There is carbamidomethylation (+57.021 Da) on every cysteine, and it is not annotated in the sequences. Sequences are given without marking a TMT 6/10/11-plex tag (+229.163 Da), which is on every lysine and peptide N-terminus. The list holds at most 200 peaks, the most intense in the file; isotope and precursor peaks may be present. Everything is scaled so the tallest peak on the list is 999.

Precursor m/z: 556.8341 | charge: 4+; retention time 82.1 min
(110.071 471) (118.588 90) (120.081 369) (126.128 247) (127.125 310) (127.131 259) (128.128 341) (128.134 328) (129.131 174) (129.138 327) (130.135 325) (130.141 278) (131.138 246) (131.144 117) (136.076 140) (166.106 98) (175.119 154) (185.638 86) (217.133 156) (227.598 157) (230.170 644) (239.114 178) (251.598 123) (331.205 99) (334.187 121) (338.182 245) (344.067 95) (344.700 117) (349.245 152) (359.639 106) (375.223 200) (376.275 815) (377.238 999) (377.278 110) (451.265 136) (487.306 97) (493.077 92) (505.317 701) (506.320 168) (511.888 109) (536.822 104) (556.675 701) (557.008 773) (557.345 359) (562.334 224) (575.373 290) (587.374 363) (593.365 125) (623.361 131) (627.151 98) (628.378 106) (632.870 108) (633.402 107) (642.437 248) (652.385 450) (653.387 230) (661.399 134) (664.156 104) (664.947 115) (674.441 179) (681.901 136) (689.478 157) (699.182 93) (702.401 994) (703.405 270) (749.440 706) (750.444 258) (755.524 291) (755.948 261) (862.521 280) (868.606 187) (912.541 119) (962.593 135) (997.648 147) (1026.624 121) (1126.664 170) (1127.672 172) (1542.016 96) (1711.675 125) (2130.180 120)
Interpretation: FPLDPLITHVLPFEK
Chance of being right: 0.99
PTMs: only the fixed ones
Monoisotopic mass: 2223.3073 Da
Precursor mass error: -0.0 ppm
Matched intensity: 65%
Bonds covered: 10 of 14
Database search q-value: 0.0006
Taxon: Mus musculus
Measured neutral mass: 2223.307 Da
Annotation: 377.238: b1; 702.401: b4; 376.275: y1; 749.440: y4; 505.317: y2; 230.170: cleaved tag; 110.071: immonium H; 652.385: y3; 120.081: immonium F; 587.374: b3; 128.128: reporter ion; 128.134: reporter ion; 129.138: reporter ion; 130.135: reporter ion; 127.125: reporter ion; 862.521: y5; 130.141: reporter ion; 703.405: b4 13C; 127.131: reporter ion; 750.444: y4 13C; 126.128: reporter ion; 131.138: reporter ion; 338.182: THV internal; 653.387: y3 13C; 562.334: PLITH internal; 375.223: y4++; 239.114: TH internal; 129.131: reporter ion; 1127.672: b8 13C; 1126.664: b8; 506.320: y2 13C; 349.245: a1; 451.265: ITHV internal; 681.901: b10++; 661.399: PLITHV internal; 623.361: b9-H2O++; 912.541: b6; 131.144: reporter ion; 377.278: y1 13C; 487.306: y2-H2O

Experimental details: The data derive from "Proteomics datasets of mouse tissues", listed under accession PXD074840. Source organism: Mus musculus. Recorded for this sample: strain: C57BL/6N; sex: male and female mixed in TMT set. Proteins were digested with trypsin. Which instrument and fragmentation? Orbitrap Exploris 240 and HCD.